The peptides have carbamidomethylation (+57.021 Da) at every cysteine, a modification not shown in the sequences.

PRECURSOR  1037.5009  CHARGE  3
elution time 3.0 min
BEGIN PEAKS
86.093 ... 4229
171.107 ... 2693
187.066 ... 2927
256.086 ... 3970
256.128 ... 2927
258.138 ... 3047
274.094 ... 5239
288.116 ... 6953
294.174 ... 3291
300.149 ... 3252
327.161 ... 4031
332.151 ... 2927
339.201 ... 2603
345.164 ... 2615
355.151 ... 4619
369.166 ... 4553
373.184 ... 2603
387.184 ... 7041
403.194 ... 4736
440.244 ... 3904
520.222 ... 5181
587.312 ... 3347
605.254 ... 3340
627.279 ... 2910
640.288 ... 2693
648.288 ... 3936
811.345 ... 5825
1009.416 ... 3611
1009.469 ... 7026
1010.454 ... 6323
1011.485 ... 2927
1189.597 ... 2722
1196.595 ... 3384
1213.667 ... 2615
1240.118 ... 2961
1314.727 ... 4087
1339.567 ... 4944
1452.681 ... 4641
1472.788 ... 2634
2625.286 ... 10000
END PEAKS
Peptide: IGESVFTTAIQICTHLGCIPTYQDEEK
Confidence in the match: toss-up, 60%
Alternative assignments: something unlisted (toss-up, 40%)
Observed mass: 3109.481 Da
Marked peaks: 387.18: b4; 520.22: y4; 648.29: y5; 811.35: y6; 1339.57: y11; 1452.68: y12

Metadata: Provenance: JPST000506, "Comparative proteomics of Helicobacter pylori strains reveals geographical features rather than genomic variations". Conditions of this sample: organism: Helicobacter pylori. Enzymatic digestion was performed using trypsin.